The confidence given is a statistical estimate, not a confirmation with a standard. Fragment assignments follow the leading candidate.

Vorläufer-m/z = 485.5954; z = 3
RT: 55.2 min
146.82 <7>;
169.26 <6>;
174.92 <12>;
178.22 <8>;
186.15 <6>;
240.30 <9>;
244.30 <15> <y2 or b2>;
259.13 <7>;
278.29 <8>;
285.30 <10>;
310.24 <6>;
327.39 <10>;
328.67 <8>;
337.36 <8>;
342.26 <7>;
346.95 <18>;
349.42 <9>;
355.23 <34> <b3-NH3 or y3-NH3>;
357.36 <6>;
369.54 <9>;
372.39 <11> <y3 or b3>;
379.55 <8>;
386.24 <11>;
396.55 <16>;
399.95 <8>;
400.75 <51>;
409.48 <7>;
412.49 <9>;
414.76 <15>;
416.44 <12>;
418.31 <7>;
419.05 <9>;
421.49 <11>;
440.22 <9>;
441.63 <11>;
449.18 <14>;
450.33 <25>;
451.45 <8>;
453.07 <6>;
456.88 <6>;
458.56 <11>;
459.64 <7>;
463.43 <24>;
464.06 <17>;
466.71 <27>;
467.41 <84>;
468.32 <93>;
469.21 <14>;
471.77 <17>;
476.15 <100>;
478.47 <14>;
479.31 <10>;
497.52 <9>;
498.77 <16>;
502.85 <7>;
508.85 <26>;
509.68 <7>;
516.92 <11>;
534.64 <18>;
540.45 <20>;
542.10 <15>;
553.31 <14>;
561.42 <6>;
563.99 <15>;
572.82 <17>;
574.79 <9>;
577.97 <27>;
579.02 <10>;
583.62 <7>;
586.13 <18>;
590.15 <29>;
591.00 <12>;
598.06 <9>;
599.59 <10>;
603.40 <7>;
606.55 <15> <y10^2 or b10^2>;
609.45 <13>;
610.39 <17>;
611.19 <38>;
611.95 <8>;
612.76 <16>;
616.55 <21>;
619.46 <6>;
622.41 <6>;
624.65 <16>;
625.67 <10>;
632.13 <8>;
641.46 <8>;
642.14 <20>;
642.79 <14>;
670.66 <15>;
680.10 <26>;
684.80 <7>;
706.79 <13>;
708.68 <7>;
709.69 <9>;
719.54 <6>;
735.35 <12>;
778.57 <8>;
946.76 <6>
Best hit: KDKHPYANEKPK, probability 40%
Observed mass: 1453.764 Da

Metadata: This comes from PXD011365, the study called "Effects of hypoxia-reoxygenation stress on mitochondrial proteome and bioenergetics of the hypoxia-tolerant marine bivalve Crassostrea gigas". Material from Magallana gigas was analysed. Recorded for this sample: material: gill mitochondria. Digestion enzyme: trypsin. Ion dissociation was performed by CID. Fragment tolerance: 0.5 m/z.